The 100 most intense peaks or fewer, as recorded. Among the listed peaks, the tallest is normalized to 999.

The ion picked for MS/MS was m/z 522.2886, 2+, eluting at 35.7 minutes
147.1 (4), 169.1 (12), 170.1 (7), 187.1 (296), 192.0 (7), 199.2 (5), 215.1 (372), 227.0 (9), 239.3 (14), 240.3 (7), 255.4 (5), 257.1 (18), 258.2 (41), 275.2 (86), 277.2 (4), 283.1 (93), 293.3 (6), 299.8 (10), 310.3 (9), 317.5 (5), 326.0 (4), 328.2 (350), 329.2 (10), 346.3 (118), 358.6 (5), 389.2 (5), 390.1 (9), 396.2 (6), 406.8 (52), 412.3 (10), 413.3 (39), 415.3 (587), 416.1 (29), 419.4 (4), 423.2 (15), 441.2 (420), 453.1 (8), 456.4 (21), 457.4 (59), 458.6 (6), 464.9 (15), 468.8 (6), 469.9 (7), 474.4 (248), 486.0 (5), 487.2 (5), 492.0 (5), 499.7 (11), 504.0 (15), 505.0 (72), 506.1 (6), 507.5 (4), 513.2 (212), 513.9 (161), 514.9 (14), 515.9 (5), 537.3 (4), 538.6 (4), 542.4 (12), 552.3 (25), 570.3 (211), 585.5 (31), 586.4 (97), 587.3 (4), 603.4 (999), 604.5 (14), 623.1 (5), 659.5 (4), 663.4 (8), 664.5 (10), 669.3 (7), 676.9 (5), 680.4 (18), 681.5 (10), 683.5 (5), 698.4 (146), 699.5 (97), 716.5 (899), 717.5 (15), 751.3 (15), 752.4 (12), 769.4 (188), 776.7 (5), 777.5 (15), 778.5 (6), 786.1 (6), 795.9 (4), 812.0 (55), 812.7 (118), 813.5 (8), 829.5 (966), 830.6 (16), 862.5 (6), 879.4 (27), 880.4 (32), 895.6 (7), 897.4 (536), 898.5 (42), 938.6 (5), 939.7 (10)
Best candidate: DVLLEQAQK
Reliability: firm
Chemical formula: C45H78N12O16; Matched intensity: 84%; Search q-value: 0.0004; Protein match: Protein-export membrane protein SecG (secG, A0A173U5I1); Location: 80-88; Species: Bacteroides thetaiotaomicron; Order not shown by the fragments: D1-V2
Peaks accounted for: 187.1 a2; 215.1 b2; 258.2 y2-NH3; 275.2 y2; 328.2 b3; 346.3 y3; 413.3 a4; 415.3 y7++; 441.2 b4; 457.4 y4-NH3; 474.4 y4; 513.2 precursor-H2O++; 552.3 b5-H2O; 570.3 b5; 603.4 y5; 604.5 y5 M+1; 698.4 b6; 716.5 y6; 717.5 y6 M+1; 769.4 b7; 829.5 y7; 830.6 y7 M+1; 879.4 b8-H2O; 880.4 b8-NH3; 897.4 b8; 898.5 b8 M+1

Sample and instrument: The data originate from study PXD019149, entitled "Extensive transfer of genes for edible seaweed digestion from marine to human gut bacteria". This sample is of Bacteroides thetaiotaomicron origin. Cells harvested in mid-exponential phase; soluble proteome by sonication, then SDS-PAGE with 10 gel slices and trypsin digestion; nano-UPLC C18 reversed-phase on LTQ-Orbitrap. The sample: strain: 3731. The protease here was trypsin. Spectra were recorded on LTQ Orbitrap Classic using CID fragmentation. Fragments were measured at unit resolution, so match them within 0.5 m/z.